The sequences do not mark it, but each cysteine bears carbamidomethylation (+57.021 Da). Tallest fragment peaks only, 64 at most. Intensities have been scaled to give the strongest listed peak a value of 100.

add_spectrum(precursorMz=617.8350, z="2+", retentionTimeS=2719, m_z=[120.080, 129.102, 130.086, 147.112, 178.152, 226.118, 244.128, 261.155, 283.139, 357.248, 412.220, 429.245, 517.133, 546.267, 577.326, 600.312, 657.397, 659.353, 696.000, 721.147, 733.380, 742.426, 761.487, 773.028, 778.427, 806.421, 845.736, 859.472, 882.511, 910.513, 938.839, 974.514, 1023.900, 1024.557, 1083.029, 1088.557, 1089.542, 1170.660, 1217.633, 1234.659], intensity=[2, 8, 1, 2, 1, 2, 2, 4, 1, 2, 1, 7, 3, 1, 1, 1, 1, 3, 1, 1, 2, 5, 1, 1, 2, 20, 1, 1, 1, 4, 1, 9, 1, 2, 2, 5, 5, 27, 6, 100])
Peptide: RLM(ox)ELFPANK
Probability correct: 0.99
Modifications: oxidation on M3
Theoretical neutral mass: 1233.6540 Da
Error: +1.2 ppm
Bonds covered: 5 of 9
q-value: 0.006
Organism: Homo sapiens
Order not fixed by the main ion series: R1-E4, P7-A8
Peak identities: p 1234.659, b6 806.421, b8 974.514, y1-H2O 129.102, y4 429.245, b6-CH4SO 742.426, b9 1088.557, b8-CH4SO 910.513, y2 261.155, b5 659.353, b9-CH4SO 1024.557, y1 147.112, y2-NH3 244.128, a6 778.427, imm. F 120.080, internal PAN 283.139, y1-NH3 130.086, b4 546.267, y4-NH3 412.220

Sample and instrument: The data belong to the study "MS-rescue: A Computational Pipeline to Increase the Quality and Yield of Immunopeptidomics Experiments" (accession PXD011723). The biological source of the sample is Homo sapiens. Take into account that no protease digestion was applied to these peptides. Data acquired on Orbitrap Fusion Lumos.